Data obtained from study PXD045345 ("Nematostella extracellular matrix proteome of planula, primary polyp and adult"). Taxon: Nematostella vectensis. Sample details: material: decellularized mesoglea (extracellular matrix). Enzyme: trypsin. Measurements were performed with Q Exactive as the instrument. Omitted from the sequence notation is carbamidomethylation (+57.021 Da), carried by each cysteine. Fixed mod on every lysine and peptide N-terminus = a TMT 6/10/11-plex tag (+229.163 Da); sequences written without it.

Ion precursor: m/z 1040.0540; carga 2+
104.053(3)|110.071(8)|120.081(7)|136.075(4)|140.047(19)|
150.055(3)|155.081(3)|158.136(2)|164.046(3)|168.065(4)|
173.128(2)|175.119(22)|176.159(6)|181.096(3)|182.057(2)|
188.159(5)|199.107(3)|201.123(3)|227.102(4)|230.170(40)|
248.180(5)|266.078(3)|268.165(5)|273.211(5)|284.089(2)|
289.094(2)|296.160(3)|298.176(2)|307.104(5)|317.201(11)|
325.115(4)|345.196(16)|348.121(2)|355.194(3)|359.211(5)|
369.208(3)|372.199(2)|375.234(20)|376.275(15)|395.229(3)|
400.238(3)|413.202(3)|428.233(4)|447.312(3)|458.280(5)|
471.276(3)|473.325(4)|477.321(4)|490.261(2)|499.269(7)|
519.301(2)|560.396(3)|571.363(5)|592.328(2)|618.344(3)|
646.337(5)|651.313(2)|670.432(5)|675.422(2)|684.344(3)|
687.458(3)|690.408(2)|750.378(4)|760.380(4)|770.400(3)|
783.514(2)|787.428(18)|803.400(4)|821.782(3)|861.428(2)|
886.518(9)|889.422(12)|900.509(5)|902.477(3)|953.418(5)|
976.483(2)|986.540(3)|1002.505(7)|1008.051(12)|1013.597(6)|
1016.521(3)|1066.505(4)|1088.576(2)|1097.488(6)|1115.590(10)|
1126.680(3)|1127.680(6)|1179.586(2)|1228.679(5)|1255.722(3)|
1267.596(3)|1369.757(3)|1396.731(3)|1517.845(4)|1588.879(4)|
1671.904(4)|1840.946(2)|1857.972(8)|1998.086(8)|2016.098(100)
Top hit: DM[Oxidation]AFNEIIIPTVDTVR [high, 99%]
Formula: C89[13C]4H152N21[15N]O29S | Calculated monoisotopic mass: 2078.0921 Da | Share of listed intensity explained: 39% | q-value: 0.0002 | Protein: Dynein axonemal heavy chain 7 (NEMVEDRAFT_v1g161999, A7RRR2) | Species: Nematostella vectensis
Assignments: 104.053 = Imm-M; 120.081 = Imm-F; 175.119 = y(1); 230.170 = intact tag; 298.176 = internal PTV; 317.201 = a(1); 345.196 = b(1); 375.234 = y(3); 413.202 = internal PTVD; 428.233 = b(2)-CH4SO; 490.261 = y(4); 499.269 = b(3)-CH4SO; 646.337 = b(4)-CH4SO; 760.380 = b(5)-CH4SO; 770.400 = y(7)-NH3; 787.428 = y(7); 889.422 = b(6)-CH4SO; 900.509 = y(8); 953.418 = b(6); 1002.505 = b(7)-CH4SO; 1008.051 = prec-CH4SO^2+; 1013.597 = y(9); 1066.505 = b(7); 1115.590 = b(8)-CH4SO; 1126.680 = y(10); 1179.586 = b(8); 1228.679 = b(9)-CH4SO; 1255.722 = y(11); 1369.757 = y(12)